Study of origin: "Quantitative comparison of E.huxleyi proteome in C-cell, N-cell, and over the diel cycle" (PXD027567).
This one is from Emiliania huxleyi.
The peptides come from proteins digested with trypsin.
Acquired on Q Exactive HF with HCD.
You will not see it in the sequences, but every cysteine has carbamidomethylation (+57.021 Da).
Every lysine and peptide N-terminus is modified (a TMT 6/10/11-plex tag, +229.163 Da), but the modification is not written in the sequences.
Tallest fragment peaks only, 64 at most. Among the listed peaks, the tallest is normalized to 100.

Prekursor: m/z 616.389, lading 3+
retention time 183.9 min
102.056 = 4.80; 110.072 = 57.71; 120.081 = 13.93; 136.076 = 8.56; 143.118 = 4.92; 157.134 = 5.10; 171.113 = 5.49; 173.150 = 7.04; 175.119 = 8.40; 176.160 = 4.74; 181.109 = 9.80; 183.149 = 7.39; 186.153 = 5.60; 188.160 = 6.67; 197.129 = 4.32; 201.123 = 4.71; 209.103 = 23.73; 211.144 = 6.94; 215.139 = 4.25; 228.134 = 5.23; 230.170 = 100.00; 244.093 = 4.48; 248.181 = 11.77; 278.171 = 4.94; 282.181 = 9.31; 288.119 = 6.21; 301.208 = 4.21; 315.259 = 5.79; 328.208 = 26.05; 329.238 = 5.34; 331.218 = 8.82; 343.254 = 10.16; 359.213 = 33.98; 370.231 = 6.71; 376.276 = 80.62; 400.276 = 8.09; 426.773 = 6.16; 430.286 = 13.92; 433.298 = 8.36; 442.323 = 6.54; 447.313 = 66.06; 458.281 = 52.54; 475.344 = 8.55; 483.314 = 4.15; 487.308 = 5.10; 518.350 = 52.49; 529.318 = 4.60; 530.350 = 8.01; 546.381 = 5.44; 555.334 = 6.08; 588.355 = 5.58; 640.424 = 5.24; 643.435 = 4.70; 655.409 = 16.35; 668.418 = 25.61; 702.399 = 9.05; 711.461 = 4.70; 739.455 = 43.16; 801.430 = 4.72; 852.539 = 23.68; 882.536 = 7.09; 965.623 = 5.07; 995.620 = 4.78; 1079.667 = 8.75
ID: EVPLAILGGIHAAK - 99%
Modifications: only the fixed ones
Formula: C80[13C]8H149N19[15N]2O21
Theoretical neutral mass: 1846.1446 Da
Intensity explained: 77%
Backbone bonds with an ion: 12 of 13
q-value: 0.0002
Precursor neutral mass: 1846.145 Da
Peak annotations:
102.056 → imm E
110.072 → imm H
143.118 → int LG-CO
171.113 → int LG
181.109 → int HA-CO
183.149 → int PL-CO
197.129 → int VP
209.103 → int HA
211.144 → int PL
228.134 → int LGG
230.170 → whole tag
282.181 → int PLA
328.208 → y_4^2
331.218 → a_1
359.213 → b_1
376.276 → y_1
430.286 → a_2
447.313 → y_2
458.281 → b_2
518.350 → y_3
555.334 → b_3
640.424 → a_4
655.409 → y_4
668.418 → b_4
711.461 → a_5
739.455 → b_5
852.539 → b_6
882.536 → y_7
965.623 → b_7
995.620 → y_8
1079.667 → b_9